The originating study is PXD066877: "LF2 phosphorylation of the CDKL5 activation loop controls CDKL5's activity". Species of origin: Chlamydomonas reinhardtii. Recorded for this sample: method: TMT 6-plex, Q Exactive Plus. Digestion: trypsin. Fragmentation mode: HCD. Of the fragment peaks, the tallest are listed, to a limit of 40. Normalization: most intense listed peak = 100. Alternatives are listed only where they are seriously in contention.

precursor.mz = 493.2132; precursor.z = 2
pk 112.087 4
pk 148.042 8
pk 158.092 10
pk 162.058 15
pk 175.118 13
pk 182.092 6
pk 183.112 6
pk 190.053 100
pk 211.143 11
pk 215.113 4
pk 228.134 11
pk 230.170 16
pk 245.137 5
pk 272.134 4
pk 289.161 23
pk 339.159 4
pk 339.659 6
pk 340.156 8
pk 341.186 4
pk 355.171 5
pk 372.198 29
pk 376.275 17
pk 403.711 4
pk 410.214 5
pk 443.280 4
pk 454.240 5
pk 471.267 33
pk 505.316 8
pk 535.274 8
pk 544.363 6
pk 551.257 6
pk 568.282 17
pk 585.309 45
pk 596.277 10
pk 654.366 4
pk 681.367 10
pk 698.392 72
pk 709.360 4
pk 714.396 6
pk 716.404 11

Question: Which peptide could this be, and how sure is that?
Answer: [+42.0106]-M[+15.9949]LNVT[+79.9663]GGR
Confidence: 0.99

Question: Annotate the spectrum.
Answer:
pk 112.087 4 Imm-R-NH3
pk 148.042 8 ?
pk 158.092 10 y(1)-NH3
pk 162.058 15 a(1)
pk 175.118 13 y(1)
pk 182.092 6 ?
pk 183.112 6 ?
pk 190.053 100 b(1)
pk 211.143 11 ?
pk 215.113 4 y(2)-NH3
pk 228.134 11 internal LN
pk 230.170 16 ?
pk 245.137 5 ?
pk 272.134 4 y(3)-NH3
pk 289.161 23 y(3)
pk 339.159 4 ?
pk 339.659 6 ?
pk 340.156 8 ?
pk 341.186 4 ?
pk 355.171 5 ?
pk 372.198 29 y(4)-H3PO4
pk 376.275 17 ?
pk 403.711 4 ?
pk 410.214 5 ?
pk 443.280 4 ?
pk 454.240 5 ?
pk 471.267 33 y(5)-H3PO4
pk 505.316 8 ?
pk 535.274 8 ?
pk 544.363 6 ?
pk 551.257 6 ?
pk 568.282 17 ?
pk 585.309 45 y(6)-H3PO4
pk 596.277 10 ?
pk 654.366 4 ?
pk 681.367 10 ?
pk 698.392 72 y(7)-H3PO4
pk 709.360 4 ?
pk 714.396 6 ?
pk 716.404 11 ?

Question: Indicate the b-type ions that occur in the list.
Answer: b1.

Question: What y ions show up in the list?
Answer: y1 and y3.